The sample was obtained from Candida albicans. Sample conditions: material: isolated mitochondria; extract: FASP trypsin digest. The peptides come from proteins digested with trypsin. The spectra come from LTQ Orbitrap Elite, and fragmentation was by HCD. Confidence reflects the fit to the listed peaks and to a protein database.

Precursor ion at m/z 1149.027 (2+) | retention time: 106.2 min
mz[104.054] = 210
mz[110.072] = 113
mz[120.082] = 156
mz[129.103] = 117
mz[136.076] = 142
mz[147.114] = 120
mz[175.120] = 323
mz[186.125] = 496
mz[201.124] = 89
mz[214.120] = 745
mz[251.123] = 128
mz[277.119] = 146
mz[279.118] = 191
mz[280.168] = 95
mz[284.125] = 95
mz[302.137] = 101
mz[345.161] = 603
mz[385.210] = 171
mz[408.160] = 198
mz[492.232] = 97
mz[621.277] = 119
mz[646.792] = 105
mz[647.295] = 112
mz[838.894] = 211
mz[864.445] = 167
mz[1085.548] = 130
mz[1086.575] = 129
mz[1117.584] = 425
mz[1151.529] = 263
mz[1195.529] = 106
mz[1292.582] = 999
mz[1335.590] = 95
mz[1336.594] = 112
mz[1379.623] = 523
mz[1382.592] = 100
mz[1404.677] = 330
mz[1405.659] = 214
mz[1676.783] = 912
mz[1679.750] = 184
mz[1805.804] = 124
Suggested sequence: NVMFEPSLSPGGGATEMAC(cam)SVR (fairly confident)
Modifications: carbamidomethylation on C19
Formula: C95H153N27O33S3
Matched intensity: 71%
Bond coverage: 8 of 21
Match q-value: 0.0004
Source protein: T-complex protein 1 subunit gamma (CCT3, Q5AK16)
Stretches of unproven order: N1-V2, P6-L8, G11-V21
Peak annotations:
mz[104.054] = 210 immonium M
mz[110.072] = 113 n/a
mz[120.082] = 156 immonium F
mz[129.103] = 117 n/a
mz[136.076] = 142 n/a
mz[147.114] = 120 n/a
mz[175.120] = 323 y1
mz[186.125] = 496 a2
mz[201.124] = 89 internal SL
mz[214.120] = 745 b2
mz[251.123] = 128 internal MF-CO
mz[277.119] = 146 internal FE
mz[279.118] = 191 internal MF
mz[280.168] = 95 n/a
mz[284.125] = 95 internal ATE-H2O
mz[302.137] = 101 internal ATE
mz[345.161] = 603 b3
mz[385.210] = 171 internal PSLS
mz[408.160] = 198 internal MFE
mz[492.232] = 97 b4
mz[621.277] = 119 b5
mz[646.792] = 105 y13(2+)
mz[647.295] = 112 y13(2+) iso1
mz[838.894] = 211 y17(2+)
mz[864.445] = 167 n/a
mz[1085.548] = 130 n/a
mz[1086.575] = 129 n/a
mz[1117.584] = 425 n/a
mz[1151.529] = 263 n/a
mz[1195.529] = 106 y12
mz[1292.582] = 999 y13
mz[1335.590] = 95 n/a
mz[1336.594] = 112 n/a
mz[1379.623] = 523 y14
mz[1382.592] = 100 n/a
mz[1404.677] = 330 n/a
mz[1405.659] = 214 n/a
mz[1676.783] = 912 y17
mz[1679.750] = 184 n/a
mz[1805.804] = 124 n/a